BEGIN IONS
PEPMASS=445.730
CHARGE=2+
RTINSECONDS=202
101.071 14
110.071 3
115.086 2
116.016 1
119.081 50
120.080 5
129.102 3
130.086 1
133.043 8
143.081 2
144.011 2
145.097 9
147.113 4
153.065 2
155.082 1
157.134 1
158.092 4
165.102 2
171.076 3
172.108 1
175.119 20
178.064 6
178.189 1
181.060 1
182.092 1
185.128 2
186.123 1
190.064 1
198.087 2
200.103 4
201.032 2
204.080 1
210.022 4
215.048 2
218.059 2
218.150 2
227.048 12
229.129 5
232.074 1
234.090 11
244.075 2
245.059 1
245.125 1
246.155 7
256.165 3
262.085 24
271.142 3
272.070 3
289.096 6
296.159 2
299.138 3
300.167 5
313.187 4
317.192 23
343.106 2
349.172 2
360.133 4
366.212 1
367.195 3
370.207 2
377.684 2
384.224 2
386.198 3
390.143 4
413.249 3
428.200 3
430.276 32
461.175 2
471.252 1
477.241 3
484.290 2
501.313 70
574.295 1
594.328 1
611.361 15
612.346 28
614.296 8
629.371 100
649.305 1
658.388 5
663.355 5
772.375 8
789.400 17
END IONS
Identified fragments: 175.119: y1, 246.155: y2, 317.192: y3, 430.276: y4, 501.313: y5, 629.371: y6, 789.400: y7, 262.085: b2, 390.143: b3, 461.175: b4, 158.092: y1-NH3, 229.129: y2-NH3, 300.167: y3-NH3, 413.249: y4-NH3, 484.290: y5-NH3, 612.346: y6-NH3, 772.375: y7-NH3, 244.075: b2-H2O, 234.090: a2, 115.086: internal-AA-CO, 143.081: internal-AA, 157.134: internal-AL-CO, 172.108: internal-QA-CO, 185.128: internal-AL, 200.103: internal-QA, 256.165: internal-ALA, 289.096: internal-C[+57.0215]Q, 313.187: internal-QAL, 360.133: internal-C[+57.0215]QA, 384.224: internal-QALA, 101.071: imm(Q), 133.043: imm(C(cam))
Peptide call: TC[+57.0215]QALAAR [near certain]
PTMs: carbamidomethylation on C2 | Elemental formula: C35H63N13O12S | Bonds covered: 7 of 7 | Measured neutral mass: 889.445 Da | Residues whose order the peaks leave open: none

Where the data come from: Proteins were digested with trypsin. Acquisition instrument: Orbitrap Fusion Lumos.